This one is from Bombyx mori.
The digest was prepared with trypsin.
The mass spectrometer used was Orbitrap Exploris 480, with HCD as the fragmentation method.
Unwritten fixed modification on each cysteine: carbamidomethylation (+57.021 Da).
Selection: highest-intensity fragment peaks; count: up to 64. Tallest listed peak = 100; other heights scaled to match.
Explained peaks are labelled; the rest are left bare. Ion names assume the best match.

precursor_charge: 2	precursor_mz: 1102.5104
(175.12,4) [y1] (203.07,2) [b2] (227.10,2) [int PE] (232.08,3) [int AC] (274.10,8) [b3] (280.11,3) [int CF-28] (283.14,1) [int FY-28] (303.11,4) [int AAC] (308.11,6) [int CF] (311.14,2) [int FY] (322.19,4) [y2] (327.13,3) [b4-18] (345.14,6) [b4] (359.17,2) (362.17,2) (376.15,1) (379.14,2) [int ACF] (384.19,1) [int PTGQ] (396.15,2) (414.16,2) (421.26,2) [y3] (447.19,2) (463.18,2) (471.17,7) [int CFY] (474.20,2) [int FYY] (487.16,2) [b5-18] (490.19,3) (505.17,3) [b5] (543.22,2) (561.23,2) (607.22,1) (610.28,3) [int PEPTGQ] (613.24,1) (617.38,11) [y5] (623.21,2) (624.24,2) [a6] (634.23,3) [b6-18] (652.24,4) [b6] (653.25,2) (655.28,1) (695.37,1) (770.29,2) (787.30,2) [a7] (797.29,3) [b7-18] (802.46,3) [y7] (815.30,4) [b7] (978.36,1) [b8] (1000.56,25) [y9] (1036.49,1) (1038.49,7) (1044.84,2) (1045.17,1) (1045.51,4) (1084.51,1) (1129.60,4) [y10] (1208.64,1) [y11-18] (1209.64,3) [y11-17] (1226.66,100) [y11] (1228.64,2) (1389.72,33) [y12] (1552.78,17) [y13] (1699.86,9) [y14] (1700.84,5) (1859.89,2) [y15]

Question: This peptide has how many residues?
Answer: It has 19 residues.

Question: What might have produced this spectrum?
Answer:
#1 SDAACFYYPEPTGQPVVFR | 99%

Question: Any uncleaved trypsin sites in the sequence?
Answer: Missed sites: 0.

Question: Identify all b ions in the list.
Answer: b2, b3, b4, b5, b6, b7 and b8.

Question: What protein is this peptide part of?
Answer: Apolipoprotein D (692624, A0A8R2GCQ3), residues 1976 to 1994 (other genes whose proteins hold it: 3).

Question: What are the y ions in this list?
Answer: y1, y2, y3, y5, y7, y9, y10, y11, y12, y13, y14 and y15.